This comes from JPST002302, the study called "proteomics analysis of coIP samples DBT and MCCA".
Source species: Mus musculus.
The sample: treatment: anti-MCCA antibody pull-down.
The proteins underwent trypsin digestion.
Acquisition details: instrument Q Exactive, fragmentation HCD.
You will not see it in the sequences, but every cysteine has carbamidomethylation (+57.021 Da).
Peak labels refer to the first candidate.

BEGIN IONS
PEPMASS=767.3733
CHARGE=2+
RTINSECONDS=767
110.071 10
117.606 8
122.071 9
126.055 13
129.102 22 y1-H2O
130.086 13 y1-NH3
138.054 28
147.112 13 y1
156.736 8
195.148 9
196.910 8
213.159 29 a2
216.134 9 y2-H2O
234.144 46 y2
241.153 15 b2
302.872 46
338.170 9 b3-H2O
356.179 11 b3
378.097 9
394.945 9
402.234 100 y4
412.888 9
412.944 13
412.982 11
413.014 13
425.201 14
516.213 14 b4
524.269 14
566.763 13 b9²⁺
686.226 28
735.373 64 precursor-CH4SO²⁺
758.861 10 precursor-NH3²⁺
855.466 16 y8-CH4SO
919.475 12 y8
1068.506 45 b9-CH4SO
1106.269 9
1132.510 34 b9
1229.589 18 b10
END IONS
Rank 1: [+26.0157]-LTDCVVM[+15.9949]RDPASK
Confidence in the match: 85%
Could also be: something else - 15%
Modified residues: an acetaldehyde adduct on the N-terminus and oxidation on M7
Monoisotopic mass: 1532.7327 Da
Precursor error: -0.4 ppm
Cleavages seen: 8 of 12
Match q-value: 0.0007
Protein's organism: Mus musculus
Order taken from the database: L1-T2, V6-D9